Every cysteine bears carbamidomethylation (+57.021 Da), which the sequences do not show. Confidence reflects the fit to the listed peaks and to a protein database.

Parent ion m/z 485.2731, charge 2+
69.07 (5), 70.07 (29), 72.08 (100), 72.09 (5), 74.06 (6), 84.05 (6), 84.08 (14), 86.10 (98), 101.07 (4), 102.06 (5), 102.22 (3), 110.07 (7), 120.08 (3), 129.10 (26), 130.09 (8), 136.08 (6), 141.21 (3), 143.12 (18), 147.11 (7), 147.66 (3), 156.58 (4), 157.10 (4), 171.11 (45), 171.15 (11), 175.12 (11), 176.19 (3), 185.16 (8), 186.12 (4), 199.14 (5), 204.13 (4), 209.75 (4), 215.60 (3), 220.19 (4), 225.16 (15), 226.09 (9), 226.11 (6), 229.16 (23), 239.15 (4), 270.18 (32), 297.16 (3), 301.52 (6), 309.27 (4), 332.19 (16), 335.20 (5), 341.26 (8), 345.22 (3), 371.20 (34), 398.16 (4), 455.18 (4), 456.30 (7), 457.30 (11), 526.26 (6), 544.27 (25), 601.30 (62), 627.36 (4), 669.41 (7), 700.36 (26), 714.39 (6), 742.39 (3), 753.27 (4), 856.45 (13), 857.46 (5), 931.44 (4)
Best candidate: IGVVGPN[Deamidated]GAGK
Certainty: high
Other possibilities: none
PTMs: deamidation on N7; Calculated mass: 968.5291 Da; Mass error: +2.6 ppm; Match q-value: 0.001; Protein match: Energy-dependent translational throttle protein EttA (ettA, A0ABY6I5B5); Location: 34-44; Precursor neutral mass: 968.532 Da
Ions assigned: P immonium at 70.07, V immonium at 72.08, K-NH3 immonium at 84.08, L/I immonium at 86.10, y_1-H2O at 129.10, y_1-NH3 at 130.09, a_2 at 143.12, y_1 at 147.11, GV internal at 157.10, b_2 at 171.11, VV-CO internal at 171.15, y_2-H2O at 186.12, VV internal at 199.14, y_2 at 204.13, b_3 at 270.18, y_4 at 332.19, y_6 at 544.27, y_7 at 601.30, y_8 at 700.36, y_10 at 856.45

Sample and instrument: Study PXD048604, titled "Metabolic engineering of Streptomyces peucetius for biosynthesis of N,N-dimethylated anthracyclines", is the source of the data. The sample was sourced from Streptomyces peucetius subsp. caesius. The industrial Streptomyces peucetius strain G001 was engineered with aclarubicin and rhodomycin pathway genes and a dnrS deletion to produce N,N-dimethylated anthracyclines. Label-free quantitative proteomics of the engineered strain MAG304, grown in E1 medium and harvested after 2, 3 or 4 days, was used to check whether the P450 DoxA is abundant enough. Proteins were subjected to digestion with trypsin. The fragmentation method was HCD, and the measurements were made on Q Exactive HF.